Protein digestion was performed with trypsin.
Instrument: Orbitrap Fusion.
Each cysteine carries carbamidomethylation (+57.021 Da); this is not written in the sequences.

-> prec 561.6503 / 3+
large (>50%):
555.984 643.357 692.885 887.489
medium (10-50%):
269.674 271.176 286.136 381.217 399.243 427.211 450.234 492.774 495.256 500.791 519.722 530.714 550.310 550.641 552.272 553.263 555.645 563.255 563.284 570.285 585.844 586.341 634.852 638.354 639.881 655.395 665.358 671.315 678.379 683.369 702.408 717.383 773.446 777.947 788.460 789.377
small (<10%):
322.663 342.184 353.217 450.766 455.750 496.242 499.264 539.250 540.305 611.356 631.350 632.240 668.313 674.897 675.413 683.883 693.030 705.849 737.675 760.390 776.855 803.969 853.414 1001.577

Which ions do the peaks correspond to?
643.357 y12^2; 887.489 y8; 692.885 y13^2; 555.645 p-H2O^3; 586.341 y11^2+i; 552.272 b6-H2O; 665.358 b7-H2O; 585.844 y11^2; 773.446 y7; 702.408 y6; 570.285 b6; 777.947 y15^2; 500.791 y9^2; 683.369 b7; 495.256 b5-H2O; 381.217 b4-NH3; 553.263 b6-NH3; 286.136 int(DGI); 271.176 a3; 683.883 y13-H2O^2; 496.242 b5-NH3

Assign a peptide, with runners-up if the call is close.
QGIVDGILNAGEQLKK
How sure: 99%

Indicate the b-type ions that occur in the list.
b6 and b7.